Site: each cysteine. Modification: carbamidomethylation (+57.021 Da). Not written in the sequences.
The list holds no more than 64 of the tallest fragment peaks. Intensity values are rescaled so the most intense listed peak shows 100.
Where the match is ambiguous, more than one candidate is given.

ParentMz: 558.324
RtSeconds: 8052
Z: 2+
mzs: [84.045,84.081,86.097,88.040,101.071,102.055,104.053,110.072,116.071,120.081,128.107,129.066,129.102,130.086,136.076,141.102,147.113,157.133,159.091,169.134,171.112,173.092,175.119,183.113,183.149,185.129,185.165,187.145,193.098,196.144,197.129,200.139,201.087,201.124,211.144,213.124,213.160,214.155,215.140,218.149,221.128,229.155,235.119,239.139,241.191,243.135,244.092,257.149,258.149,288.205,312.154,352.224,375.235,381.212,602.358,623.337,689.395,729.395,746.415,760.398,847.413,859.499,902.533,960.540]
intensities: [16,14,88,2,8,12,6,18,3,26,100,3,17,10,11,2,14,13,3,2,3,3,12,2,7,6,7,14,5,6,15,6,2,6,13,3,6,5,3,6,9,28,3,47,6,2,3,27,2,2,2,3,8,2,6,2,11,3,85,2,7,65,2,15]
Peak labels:
  86.097 imm. L/I
  128.107 a1
  171.112 int. IG
  175.119 y1
  183.113 int. LS-H2O
  187.145 int. TI-CO
  197.129 int. TI-H2O
  201.124 int. LS
  215.140 int. TI
  229.155 a2
  239.139 b2-H2O
  257.149 b2
  288.205 y2
  352.224 b3-H2O
  375.235 y3
  602.358 y5
  689.395 y6
  729.395 y7-NH3
  746.415 y7
  859.499 y8
  960.540 y9
Candidates:
* (+42.01)-LTIGSNLSIR	99%
Mods: acetylation on the N-terminus
Calculated monoisotopic mass: 1114.6346 Da
Protein match: X-ray repair cross-complementing protein 5 (XRCC5, P13010)
Position in protein: 251-260
Species: Homo sapiens
Measured neutral mass: 1114.633 Da
Order taken from the database: N6-L7

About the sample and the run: organism=Homo sapiens. The sample: strain: OVISE; material: cultured cells; genotype: ARID1A mutant with tet-inducible wild-type ARID1A; treatment: vehicle (DMSO); time: 96 h; medium: RPMI 1640 with 10% fetal calf serum. Digestion enzyme: trypsin. Frag. method: HCD.